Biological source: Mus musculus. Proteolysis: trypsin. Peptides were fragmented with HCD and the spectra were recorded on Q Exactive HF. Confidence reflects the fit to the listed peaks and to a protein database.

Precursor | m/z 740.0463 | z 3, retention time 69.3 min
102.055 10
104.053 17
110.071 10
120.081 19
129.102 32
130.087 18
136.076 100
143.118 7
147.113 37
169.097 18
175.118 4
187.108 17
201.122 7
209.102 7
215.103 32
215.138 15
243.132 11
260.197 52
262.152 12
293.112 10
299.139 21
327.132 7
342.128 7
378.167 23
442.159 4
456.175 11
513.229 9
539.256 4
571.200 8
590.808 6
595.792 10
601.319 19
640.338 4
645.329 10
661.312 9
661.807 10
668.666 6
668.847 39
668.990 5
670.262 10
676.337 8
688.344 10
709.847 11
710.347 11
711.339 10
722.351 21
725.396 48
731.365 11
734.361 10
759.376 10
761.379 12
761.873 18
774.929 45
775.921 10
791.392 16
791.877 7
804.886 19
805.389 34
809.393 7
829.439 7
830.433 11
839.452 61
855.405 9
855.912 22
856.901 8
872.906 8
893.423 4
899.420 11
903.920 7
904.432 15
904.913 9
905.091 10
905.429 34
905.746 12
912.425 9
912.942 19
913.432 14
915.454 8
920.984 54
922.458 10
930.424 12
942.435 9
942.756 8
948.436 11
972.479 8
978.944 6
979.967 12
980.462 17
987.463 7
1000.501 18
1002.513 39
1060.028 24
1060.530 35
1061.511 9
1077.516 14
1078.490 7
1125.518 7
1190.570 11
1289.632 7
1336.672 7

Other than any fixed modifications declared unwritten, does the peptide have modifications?
Negative.

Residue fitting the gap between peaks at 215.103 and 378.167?
Taking the difference yields 163.064, in agreement with tyrosine (Y), residue mass 163.063.

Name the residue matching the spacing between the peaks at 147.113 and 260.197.
Taking the difference yields 113.084, in agreement with leucine or isoleucine (L/I), residue mass 113.084.

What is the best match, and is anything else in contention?
VDYYEVLGVQRHASPEDIK (prob. 99%)

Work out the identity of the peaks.
y1 +K (147.11), y2 +I (260.20), y5 +PED (601.32), y6 +S (688.34), y10++ (590.81), y11++ +V (640.34), y12++ +G (668.85), y13++ +L (725.40), y14++ +V (774.93), y15++ +E (839.45), y16++ +Y (920.98), y17++ +Y (1002.51), y18++ +D (1060.03), b2 +VD (215.10), b3 +Y (378.17), b16++ (922.46), b17++ +D (979.97), y1-H2O (129.10), y1-NH3 (130.09), a2 (187.11), prec-NH3+++ (734.36), int. HA (209.10), int. YE (293.11), int. YY-CO (299.14), int. YY (327.13), int. PED (342.13), int. DYY (442.16), int. YYE (456.18), int. DYYE (571.20), imm(E) (102.06), imm(H) (110.07), imm(Y) (136.08), b17++ 13C (980.46), y18++ 13C (1060.53)

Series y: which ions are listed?
y1, y2, y5, y6, y10, y11, y12, y13, y14, y15, y16, y17 and y18.

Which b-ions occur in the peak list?
b2, b3, b16 and b17.